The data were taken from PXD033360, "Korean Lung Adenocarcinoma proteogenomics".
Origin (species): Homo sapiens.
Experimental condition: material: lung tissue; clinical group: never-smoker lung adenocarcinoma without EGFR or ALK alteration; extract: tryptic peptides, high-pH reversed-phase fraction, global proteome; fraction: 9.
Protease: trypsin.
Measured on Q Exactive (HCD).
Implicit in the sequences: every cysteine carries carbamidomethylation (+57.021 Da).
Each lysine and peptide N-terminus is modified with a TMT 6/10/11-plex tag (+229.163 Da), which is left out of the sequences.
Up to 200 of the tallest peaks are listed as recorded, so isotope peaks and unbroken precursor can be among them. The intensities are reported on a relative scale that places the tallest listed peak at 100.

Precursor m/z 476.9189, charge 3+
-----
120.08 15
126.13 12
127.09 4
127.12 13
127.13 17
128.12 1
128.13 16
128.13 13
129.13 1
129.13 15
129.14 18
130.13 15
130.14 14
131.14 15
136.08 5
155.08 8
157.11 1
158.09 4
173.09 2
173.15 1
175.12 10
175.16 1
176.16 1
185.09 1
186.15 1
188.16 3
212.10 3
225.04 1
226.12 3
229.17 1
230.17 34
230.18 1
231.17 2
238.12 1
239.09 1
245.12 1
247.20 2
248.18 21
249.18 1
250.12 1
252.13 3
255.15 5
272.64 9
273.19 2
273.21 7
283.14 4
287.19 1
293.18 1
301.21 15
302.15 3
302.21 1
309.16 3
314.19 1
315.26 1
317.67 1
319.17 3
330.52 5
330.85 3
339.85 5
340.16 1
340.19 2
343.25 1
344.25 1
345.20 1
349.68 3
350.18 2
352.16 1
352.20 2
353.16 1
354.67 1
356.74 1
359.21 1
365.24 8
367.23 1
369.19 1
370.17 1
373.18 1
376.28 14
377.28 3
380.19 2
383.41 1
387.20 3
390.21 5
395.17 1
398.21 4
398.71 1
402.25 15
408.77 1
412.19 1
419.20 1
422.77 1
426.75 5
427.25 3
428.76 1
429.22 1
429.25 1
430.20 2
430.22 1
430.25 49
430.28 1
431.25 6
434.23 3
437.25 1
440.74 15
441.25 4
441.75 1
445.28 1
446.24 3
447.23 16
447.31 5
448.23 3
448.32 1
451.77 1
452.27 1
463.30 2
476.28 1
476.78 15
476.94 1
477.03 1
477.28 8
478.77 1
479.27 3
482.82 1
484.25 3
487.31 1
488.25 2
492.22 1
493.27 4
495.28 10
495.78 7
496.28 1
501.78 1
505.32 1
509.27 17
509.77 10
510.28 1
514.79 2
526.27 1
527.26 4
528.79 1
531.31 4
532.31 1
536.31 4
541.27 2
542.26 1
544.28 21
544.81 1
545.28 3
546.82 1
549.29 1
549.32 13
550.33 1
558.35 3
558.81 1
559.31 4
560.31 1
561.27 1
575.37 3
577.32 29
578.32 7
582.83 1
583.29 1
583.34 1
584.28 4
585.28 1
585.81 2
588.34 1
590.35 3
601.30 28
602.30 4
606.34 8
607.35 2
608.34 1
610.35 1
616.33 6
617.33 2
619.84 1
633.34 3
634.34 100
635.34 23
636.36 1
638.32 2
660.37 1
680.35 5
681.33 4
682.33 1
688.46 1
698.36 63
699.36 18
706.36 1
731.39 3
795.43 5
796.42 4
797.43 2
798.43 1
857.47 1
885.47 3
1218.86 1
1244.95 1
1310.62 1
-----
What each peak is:
- 175.12: y1 +R
- 319.17: y3 +GS
- 390.21: y4 +A
- 447.23: y5 +G
- 544.28: y6 +P
- 272.64: y6 2+
- 601.30: y7 +G
- 698.36: y8 +P
- 349.68: y8 2+
- 398.21: y9 2+ +P
- 301.21: b1 +A
- 430.25: b2 +E
- 577.32: b3 +F
- 634.34: b4 +G
- 731.39: b5 +P
- 885.47: b7 +PG
- 157.11: y1-H2O
- 158.09: y1-NH3
- 245.12: y2-NH3
- 302.15: y3-NH3
- 373.18: y4-NH3
- 429.22: y5-H2O
- 430.20: y5-NH3
- 526.27: y6-H2O
- 527.26: y6-NH3
- 583.29: y7-H2O
- 584.28: y7-NH3
- 680.35: y8-H2O
- 681.33: y8-NH3
- 559.31: b3-H2O
- 616.33: b4-H2O
- 273.21: a1
- 402.25: a2
- 549.32: a3
- 606.34: a4
- 857.47: a7
- 127.09: int. GP-CO
- 155.08: int. GP
- 212.10: int. GPG
- 226.12: int. PGA
- 252.13: int. GPP
- 283.14: int. GPGA
- 309.16: int. GPPG
- 370.17: int. PGAGS
- 380.19: int. PGPGA
- 120.08: imm F
- 230.17: intact tag
- 126.13: reporter ion
- 127.12: reporter ion
- 127.13: reporter ion
- 128.12: reporter ion
- 128.13: reporter ion
- 128.13: reporter ion
- 129.13: reporter ion
- 129.13: reporter ion
- 129.14: reporter ion
- 130.13: reporter ion
- 130.14: reporter ion
- 131.14: reporter ion
- 231.17: intact tag isotope
- 302.21: b1 isotope
- 350.18: y8 2+ isotope
- 398.71: y9 2+ isotope
- 431.25: b2 isotope
- 448.23: y5 isotope
- 545.28: y6 isotope
- 550.33: a3 isotope
- 560.31: b3-H2O isotope
- 578.32: b3 isotope
- 585.28: y7-NH3 isotope
- 602.30: y7 isotope
- 607.35: a4 isotope
- 617.33: b4-H2O isotope
- 635.34: b4 isotope
- 682.33: y8-NH3 isotope
- 699.36: y8 isotope
Candidate peptides:
  AEFGPPGPGAGSR (near certain)
Mods: only the fixed ones
Chemical formula: C60[13C]4H98N17[15N]O19
Monoisotopic mass: 1427.7360 Da
Precursor mass error: -0.8 ppm
Matched intensity: 71%
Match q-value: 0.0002
Protein match: Aminopeptidase B (RNPEP, Q9H4A4)
Position in protein: 45-57
Species: Homo sapiens
Observed mass: 1427.735 Da
Residues the ladder does not order: G11-S12